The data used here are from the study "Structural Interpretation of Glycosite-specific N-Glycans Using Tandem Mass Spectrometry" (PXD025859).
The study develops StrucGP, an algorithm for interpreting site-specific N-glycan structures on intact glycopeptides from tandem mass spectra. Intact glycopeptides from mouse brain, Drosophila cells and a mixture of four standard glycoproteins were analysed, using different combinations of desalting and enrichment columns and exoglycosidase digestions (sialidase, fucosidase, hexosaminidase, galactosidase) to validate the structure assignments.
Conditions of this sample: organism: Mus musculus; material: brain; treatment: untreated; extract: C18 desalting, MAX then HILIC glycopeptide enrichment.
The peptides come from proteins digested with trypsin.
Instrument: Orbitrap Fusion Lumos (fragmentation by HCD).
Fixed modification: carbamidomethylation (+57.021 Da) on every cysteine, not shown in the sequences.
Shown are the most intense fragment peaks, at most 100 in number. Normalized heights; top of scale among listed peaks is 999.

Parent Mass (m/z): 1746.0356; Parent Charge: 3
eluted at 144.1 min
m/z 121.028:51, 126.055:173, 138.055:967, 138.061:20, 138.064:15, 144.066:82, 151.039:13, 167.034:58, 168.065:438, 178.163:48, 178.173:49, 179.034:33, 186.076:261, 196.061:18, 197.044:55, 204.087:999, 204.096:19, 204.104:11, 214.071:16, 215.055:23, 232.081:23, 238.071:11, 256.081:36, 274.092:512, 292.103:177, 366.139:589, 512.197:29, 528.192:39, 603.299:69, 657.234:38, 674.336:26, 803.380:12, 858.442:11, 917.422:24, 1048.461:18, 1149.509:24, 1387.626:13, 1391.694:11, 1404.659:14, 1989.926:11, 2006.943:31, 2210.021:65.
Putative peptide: AVISMLNETMNEAPEETK carrying about 3227 Da of N-glycan of unsettled composition, taking the precursor as the M+2 isotope peak
Confidence: fairly high
Neutral mass: 5235.085 Da
Assignments:
mz,ion
603.299,y5
674.336,y6
803.380,y7
917.422,y8
1048.461,y9
1149.509,y10
858.442,b8
1404.659,b13
1387.626,b13-NH3
138.055,HexNAc fragment
144.066,HexNAc fragment
168.065,HexNAc-2H2O
186.076,HexNAc-H2O
204.087,HexNAc
274.092,NeuAc-H2O
292.103,NeuAc
366.139,HexHexNAc
512.197,HexHexNAcFuc
528.192,Hex2HexNAc
657.234,HexHexNAcNeuAc
2006.943,Y0
2210.021,Y1